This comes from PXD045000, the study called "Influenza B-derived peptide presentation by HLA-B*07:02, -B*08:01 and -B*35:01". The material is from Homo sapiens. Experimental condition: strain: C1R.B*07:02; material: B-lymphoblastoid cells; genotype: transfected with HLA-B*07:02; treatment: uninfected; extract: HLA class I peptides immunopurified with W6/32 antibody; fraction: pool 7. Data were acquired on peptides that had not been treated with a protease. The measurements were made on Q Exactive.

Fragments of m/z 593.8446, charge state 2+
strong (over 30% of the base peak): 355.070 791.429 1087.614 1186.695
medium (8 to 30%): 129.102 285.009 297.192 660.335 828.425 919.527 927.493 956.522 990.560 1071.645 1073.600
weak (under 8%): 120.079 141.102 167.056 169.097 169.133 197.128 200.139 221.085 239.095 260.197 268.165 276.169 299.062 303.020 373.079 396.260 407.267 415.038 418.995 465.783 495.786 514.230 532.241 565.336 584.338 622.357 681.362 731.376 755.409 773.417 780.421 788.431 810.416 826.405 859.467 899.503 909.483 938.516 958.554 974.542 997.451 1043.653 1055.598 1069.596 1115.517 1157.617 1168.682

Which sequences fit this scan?
VPAKPEGTFKL (very strong, 99%)

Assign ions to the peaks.
* 1087.614 = y10
* 791.429 = y7
* 990.560 = y9
* 927.493 = b9
* 919.527 = y8
* 660.335 = int PEGTFK
* 297.192 = int PAK
* 1055.598 = b10
* 197.128 = b2
* 260.197 = y2
* 1069.596 = y10-H2O
* 780.421 = b8
* 169.133 = a2
* 396.260 = b4
* 268.165 = b3
* 909.483 = b9-H2O
* 532.241 = int PEGTF
* 773.417 = y7-H2O
* 565.336 = y5
* 407.267 = y3
* 899.503 = a9
* 495.786 = y9 2+
* 120.079 = F immonium
* 622.357 = b6

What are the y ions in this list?
y2, y3, y5, y7, y8, y9 and y10.